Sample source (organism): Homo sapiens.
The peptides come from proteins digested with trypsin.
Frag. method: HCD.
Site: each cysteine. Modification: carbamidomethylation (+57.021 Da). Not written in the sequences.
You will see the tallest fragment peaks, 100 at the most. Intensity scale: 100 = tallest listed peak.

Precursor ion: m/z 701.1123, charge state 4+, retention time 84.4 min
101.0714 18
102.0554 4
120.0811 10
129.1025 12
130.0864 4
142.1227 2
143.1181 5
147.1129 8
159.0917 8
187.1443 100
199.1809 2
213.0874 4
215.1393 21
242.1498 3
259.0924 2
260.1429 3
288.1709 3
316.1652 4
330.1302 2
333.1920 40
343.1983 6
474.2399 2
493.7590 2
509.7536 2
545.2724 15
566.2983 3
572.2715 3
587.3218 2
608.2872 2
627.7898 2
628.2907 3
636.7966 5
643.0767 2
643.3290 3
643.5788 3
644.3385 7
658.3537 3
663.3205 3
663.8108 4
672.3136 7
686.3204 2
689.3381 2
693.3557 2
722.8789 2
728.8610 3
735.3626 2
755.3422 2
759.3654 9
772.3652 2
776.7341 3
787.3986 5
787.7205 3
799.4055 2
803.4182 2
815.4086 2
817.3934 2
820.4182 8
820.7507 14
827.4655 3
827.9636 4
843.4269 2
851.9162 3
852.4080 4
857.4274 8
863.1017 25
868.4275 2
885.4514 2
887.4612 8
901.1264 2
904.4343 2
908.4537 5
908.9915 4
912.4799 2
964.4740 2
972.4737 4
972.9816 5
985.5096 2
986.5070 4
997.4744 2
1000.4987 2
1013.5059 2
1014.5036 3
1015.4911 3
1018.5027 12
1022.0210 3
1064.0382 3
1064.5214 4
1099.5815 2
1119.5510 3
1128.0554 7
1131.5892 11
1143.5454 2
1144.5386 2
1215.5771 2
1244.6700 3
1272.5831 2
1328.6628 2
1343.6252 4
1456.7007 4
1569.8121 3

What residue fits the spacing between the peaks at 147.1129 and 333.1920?
A residue mass of 186.0793, that of tryptophan (W), matches the observed gap of 186.0791.

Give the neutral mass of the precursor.
First m/z − 1.00728, then × 4: 2800.420 Da.

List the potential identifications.
TLQMLRENLEEEAIIMKDVPDWK - 99%

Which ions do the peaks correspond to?
101.07 [imm Q], 102.06 [imm E], 129.10 [y1-H2O], 130.09 [y1-NH3], 147.11 [y1], 159.09 [imm W], 187.14 [a2], 213.09 [int PD], 215.14 [b2], 242.15 [int LQ], 259.09 [int EE], 260.14 [int MK], 316.17 [y2-NH3], 330.13 [int EEA], 333.19 [y2], 343.20 [b3], 474.24 [b4], 493.76 [b8²⁺], 509.75 [y8²⁺], 545.27 [y4], 566.30 [y9²⁺], 587.32 [b5], 644.34 [y5], 658.35 [y11²⁺], 722.88 [y12²⁺], 759.37 [y6], 776.73 [y19³⁺], 787.40 [y13²⁺], 820.42 [y20³⁺], 820.75 [y20³⁺+i], 851.92 [y14²⁺], 863.10 [y21³⁺], 887.46 [y7], 908.45 [y15²⁺], 986.51 [b8], 1000.50 [y8-H2O], 1018.50 [y8], 1022.02 [b17²⁺], 1099.58 [b9], 1131.59 [y9], 1244.67 [y10]

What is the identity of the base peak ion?
The signal at m/z 187.1443 is annotated a2: the first 2 residues (TL), charge 1+, minus CO.

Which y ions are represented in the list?
y1, y2, y4, y5, y6, y7, y8, y9, y10, y11, y12, y13, y14, y15, y19, y20 and y21.

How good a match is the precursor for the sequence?
That is an error of +2.2 ppm, since the calculated m/z is 701.1108.